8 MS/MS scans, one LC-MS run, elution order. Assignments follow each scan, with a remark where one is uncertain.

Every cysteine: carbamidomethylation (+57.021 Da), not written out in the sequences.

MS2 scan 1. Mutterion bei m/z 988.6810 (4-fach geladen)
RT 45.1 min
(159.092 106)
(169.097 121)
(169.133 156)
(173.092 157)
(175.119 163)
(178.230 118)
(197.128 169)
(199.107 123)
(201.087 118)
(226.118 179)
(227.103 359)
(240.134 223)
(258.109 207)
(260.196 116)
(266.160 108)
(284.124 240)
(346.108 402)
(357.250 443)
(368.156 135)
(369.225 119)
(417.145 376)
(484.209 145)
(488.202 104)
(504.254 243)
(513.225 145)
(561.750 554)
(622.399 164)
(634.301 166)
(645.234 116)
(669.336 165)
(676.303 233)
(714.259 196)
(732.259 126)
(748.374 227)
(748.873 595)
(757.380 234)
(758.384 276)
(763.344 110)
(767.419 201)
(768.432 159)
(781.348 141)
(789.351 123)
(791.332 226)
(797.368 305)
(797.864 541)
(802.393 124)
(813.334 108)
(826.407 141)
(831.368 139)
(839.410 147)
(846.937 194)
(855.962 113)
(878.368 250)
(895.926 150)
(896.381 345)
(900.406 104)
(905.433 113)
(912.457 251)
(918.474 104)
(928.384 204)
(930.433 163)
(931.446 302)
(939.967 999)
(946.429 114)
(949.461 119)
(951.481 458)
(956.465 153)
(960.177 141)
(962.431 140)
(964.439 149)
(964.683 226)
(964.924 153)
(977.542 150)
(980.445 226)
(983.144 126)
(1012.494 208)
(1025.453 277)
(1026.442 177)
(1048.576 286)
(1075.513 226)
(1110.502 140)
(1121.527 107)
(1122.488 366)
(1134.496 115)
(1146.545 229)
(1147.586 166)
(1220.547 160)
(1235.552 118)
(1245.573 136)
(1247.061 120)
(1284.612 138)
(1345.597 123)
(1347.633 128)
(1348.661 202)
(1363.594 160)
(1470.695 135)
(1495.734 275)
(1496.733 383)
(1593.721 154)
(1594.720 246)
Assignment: VPGGGEHPAQPNGWQYSS[Phospho]PSRPGSTAFPPHDGDSGGQR
Match confidence: 0.40
Alternatives: VPGGGEHPAQPNGWQY[Phospho]SSPSRPGSTAFPPHDGDSGGQR - 0.20; VPGGGEHPAQPNGWQYS[Phospho]SPSRPGSTAFPPHDGDSGGQR - 0.10; VPGGGEHPAQPNGWQYSSPS[Phospho]RPGSTAFPPHDGDSGGQR - 0.05
Localization is not certain.
Assigned peaks (best match): 159.092 [imm W], 169.133 [a2], 175.119 [y1], 197.128 [b2], 504.254 [y5], 513.225 [y10^2], 561.750 [y11^2], 634.301 [b7], 676.303 [y7], 791.332 [y8], 802.393 [b9], 928.384 [y9], 930.433 [b10], 964.924 [b19-98^2], 1025.453 [y10], 1122.488 [y11], 1235.552 [y24-98^2], 1247.061 [b24-18^2]

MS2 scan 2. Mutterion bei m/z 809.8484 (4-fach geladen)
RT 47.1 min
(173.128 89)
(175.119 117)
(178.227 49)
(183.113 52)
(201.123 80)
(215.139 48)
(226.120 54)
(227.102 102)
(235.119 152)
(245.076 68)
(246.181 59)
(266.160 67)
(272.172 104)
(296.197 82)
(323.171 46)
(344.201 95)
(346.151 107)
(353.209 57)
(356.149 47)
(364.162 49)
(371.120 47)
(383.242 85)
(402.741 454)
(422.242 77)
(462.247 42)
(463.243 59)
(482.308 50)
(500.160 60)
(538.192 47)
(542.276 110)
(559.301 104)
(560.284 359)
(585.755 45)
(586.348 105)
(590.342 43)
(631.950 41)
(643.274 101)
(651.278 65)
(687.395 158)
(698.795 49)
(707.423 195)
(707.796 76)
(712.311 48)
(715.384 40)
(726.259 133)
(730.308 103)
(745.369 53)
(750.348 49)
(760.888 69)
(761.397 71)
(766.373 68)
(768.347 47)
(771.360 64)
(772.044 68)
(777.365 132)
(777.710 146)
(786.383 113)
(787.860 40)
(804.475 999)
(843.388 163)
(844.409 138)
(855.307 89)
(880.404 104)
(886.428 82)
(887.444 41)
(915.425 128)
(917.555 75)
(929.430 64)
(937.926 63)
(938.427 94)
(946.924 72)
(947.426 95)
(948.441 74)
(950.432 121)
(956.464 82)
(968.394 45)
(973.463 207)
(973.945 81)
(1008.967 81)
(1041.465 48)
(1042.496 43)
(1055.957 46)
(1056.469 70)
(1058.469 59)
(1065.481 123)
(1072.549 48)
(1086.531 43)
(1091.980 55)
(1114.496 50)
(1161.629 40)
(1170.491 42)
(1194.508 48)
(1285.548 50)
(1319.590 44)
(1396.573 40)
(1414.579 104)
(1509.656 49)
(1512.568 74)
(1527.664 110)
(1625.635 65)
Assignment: STHSSTELLAS[Phospho]MGSVDETKEN[Deamidated]GSVEDKCR at M+1
Match confidence: 0.35
Assigned peaks: 175.119 [y1], 463.243 [y3], 730.308 [b7], 768.347 [y13-17^2], 843.388 [b8], 946.924 [y17-18^2], 947.426 [y17-17^2], 950.432 [y8], 956.464 [b9], 1055.957 [y19-98^2], 1065.481 [y9], 1194.508 [b11], 1319.590 [y24-98^2]

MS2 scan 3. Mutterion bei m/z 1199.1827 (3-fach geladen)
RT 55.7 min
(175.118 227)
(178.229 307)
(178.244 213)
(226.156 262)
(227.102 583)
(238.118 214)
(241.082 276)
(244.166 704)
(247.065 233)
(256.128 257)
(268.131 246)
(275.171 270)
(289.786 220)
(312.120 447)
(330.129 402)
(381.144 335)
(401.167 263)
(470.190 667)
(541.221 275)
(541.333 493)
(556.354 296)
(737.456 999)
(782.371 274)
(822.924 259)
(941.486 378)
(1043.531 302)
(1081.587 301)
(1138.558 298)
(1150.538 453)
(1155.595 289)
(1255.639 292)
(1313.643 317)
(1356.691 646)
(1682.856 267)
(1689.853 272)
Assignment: AEEAASASADGDPS[Phospho]GEEEEPEVTSSDTGAPVSPLPK at M+2
Match confidence: 0.20
Alternatives: AEEAAS[Phospho]ASADGDPSGEEEEPEVTSSDTGAPVSPLPK at M+2 - 0.20; AEEAASAS[Phospho]ADGDPSGEEEEPEVTSSDTGAPVSPLPK at M+2 - 0.20
Localization is not certain.
Assigned peaks (best match): 226.156 [y2-18], 244.166 [y2], 312.120 [b3-18], 330.129 [b3], 401.167 [b4], 541.221 [b6-18], 541.333 [y5], 737.456 [y7], 1081.587 [y11], 1255.639 [y13], 1356.691 [y14]

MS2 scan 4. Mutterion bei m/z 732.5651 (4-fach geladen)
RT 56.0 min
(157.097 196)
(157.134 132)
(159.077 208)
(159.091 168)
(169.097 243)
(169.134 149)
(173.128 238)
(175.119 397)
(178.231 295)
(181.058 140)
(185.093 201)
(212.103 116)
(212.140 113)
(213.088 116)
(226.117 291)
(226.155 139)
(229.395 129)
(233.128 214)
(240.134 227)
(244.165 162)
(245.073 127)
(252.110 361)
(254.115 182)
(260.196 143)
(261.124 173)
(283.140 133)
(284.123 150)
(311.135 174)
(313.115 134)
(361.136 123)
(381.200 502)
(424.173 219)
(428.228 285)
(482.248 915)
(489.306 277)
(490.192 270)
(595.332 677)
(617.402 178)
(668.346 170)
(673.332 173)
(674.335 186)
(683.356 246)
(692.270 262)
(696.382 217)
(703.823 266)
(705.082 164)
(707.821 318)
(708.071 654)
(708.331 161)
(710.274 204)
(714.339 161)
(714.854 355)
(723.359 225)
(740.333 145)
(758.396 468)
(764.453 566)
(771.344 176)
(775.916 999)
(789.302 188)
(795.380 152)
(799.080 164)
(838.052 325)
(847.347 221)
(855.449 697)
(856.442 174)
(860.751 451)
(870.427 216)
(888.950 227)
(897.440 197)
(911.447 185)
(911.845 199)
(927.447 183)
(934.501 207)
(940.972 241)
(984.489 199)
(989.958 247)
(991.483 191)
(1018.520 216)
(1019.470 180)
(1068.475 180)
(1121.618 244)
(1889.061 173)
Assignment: HNQDSQHCSLS[Phospho]GDEEDELFKGATLK at M+2
Match confidence: 0.45
Alternatives: HNQDSQHCS[Phospho]LSGDEEDELFKGATLK at M+2 - 0.40
Localization is not certain.
Assigned peaks (best match): 252.110 [b2], 260.196 [y2], 424.173 [b7^2], 489.306 [y5], 617.402 [y6], 692.270 [b6-18], 710.274 [b6], 764.453 [y7], 789.302 [b14-98^2], 847.347 [b7], 1121.618 [y10]

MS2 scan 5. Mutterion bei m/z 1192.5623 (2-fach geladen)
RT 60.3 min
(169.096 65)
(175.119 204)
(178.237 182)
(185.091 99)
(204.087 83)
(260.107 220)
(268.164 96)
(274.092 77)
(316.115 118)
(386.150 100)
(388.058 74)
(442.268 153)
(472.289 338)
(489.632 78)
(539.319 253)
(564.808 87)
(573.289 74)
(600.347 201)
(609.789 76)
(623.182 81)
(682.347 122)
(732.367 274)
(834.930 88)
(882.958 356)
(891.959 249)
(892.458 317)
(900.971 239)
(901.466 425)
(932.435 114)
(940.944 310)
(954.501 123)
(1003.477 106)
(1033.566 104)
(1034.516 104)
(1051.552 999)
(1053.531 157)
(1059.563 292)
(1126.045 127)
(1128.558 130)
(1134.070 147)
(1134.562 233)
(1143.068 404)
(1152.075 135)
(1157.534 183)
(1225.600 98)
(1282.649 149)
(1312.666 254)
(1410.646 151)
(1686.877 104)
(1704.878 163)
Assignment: VCVGS[Phospho]PPGPGLGSSPPGAEGAPSLR at M+1
Match confidence: 0.85
Alternatives: VCVGSPPGPGLGSS[Phospho]PPGAEGAPSLR at M+1 - 0.05
Localization is not certain.
Assigned peaks (best match): 169.096 [internal AP], 175.119 [y1], 185.091 [internal SP], 260.107 [b2], 268.164 [internal PGL], 472.289 [y4], 600.347 [y6], 891.959 [y20-18^2], 892.458 [y20-17^2], 900.971 [y20^2], 901.466 [y20^2 M+1], 954.501 [y10], 1034.516 [y11-17], 1051.552 [y11], 1143.068 [parent-98^2], 1282.649 [y14]

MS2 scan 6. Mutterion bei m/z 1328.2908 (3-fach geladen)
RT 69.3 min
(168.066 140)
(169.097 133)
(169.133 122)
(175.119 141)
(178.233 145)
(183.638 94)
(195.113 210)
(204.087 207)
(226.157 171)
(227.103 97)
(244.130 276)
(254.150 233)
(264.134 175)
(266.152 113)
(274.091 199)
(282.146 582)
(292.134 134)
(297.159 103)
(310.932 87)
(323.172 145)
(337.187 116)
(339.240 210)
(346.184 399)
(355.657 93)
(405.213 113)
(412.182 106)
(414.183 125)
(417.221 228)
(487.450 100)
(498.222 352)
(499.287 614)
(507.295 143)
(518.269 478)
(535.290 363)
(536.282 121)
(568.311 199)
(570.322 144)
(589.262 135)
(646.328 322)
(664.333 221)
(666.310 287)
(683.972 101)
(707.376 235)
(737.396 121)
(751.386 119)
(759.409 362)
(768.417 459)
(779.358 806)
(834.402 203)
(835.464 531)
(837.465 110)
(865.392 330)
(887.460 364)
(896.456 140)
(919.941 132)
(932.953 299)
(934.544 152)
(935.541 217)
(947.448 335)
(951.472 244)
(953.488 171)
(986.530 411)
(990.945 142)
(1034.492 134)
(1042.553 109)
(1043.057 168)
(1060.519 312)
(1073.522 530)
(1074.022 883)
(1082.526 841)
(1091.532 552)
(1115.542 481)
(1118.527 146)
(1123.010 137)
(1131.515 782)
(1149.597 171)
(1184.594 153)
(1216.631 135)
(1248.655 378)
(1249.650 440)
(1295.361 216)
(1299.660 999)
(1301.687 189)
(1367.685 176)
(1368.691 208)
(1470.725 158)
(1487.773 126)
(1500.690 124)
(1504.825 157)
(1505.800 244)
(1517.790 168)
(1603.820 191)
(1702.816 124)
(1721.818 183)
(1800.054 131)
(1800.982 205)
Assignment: QYLNSPPSPGVEDPAPAPPSPGVCTS[Phospho]PSEVQLQTAGGGR at M+1
Match confidence: 0.85
Assigned peaks: 175.119 [y1], 254.150 [internal PGV], 264.134 [a2], 266.152 [internal PAP], 282.146 [internal SPP], 292.134 [b2], 337.187 [internal PAPA], 346.184 [y4], 405.213 [b3], 414.183 [internal PGVC], 417.221 [y5], 498.222 [internal PGVED], 518.269 [y6], 535.290 [internal PPSPGV], 589.262 [b5-17], 646.328 [y7], 759.409 [y8], 887.460 [y9], 986.530 [y10], 990.945 [y19^2], 1082.526 [y22-98^2], 1123.010 [y22-17^2], 1131.515 [y22^2], 1184.594 [y12-18], 1299.660 [y13], 1368.691 [y14-98], 1702.816 [b17-18]

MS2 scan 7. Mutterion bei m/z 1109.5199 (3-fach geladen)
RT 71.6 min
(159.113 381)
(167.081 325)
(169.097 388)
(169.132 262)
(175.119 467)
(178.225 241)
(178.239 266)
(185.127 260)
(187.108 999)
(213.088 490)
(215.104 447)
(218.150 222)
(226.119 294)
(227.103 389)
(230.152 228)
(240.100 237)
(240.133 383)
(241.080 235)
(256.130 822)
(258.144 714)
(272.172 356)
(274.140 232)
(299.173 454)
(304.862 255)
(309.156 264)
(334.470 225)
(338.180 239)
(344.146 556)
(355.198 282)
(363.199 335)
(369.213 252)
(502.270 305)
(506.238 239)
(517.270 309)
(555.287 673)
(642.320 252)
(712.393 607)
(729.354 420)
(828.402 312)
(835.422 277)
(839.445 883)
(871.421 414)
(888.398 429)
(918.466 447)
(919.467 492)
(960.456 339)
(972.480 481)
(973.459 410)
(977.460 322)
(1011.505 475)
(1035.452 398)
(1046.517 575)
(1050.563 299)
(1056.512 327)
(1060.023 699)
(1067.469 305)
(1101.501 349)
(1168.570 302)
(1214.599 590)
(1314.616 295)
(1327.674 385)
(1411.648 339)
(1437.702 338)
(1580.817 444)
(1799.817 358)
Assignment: ATTLVTSKEDTSSCS[Phospho]PPGVLLEKDYEVYR at M+1
Match confidence: 0.50
Alternatives: ATTLVTSKEDTSS[Phospho]CSPPGVLLEKDYEVYR at M+1 - 0.10; ATTLVTSKEDTS[Phospho]SCSPPGVLLEKDYEVYR at M+1 - 0.10; ATTLVTSKEDT[Phospho]SSCSPPGVLLEKDYEVYR at M+1 - 0.05
Localization is not certain.
Assigned peaks (best match): 175.119 [y1], 256.130 [b3-18], 274.140 [b3], 338.180 [y2], 369.213 [b4-18], 729.354 [y5], 839.445 [y14^2], 972.480 [y7], 1046.517 [b10], 1101.501 [y8], 1214.599 [y9], 1327.674 [y10], 1411.648 [y24-18^2], 1580.817 [y13]

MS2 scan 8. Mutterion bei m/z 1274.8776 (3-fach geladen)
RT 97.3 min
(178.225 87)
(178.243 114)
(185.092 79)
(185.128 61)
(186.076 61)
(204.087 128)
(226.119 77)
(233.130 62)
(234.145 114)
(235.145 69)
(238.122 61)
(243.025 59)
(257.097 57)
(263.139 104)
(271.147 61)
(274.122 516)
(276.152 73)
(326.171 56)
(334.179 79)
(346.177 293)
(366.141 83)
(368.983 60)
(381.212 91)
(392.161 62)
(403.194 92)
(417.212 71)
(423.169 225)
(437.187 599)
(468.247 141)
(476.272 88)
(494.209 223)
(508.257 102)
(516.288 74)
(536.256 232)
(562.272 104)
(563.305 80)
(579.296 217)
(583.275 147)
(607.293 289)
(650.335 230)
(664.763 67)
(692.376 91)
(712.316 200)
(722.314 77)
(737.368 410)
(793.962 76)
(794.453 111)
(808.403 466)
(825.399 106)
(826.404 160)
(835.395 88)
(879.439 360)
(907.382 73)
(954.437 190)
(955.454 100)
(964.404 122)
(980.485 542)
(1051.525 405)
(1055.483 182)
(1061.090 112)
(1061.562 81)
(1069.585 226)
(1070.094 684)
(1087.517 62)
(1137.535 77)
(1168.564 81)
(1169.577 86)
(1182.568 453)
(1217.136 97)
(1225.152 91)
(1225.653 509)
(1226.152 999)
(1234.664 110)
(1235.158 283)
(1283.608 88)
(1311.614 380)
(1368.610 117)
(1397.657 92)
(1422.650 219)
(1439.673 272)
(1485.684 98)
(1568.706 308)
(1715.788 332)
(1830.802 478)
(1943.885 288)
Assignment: GLPY[Phospho]GGSCGGGIDGGGSSVTTSGEFSNDITELEDSFSK at M+1
Match confidence: 0.60
Alternatives: GLPYGGS[Phospho]CGGGIDGGGSSVTTSGEFSNDITELEDSFSK at M+1 - 0.10; GLPYGGSCGGGIDGGGSSVTTSGEFS[Phospho]NDITELEDSFSK at M+1 - 0.05
Localization is not certain.
Assigned peaks (best match): 234.145 [y2], 381.212 [y3], 468.247 [y4], 583.275 [y5], 712.316 [y6], 825.399 [y7], 826.404 [y7 M+1], 954.437 [y8], 1055.483 [y9], 1168.564 [y10], 1169.577 [y10 M+1], 1283.608 [y11], 1397.657 [y12]

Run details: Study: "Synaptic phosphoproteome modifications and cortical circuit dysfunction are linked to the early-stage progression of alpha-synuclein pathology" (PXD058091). Sample species: Mus musculus. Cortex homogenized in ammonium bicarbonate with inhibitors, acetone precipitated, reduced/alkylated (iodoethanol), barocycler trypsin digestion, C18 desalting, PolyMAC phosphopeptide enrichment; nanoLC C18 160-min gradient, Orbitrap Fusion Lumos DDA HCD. Sample conditions: strain: C57; material: sensorimotor cortex homogenate; treatment: monomeric alpha-synuclein (control); time: 3 months post-injection; extract: phosphopeptide enrichment (PolyMAC). The proteins had been digested by trypsin. For these measurements the instrument was Orbitrap Fusion Lumos and fragmentation was done by HCD.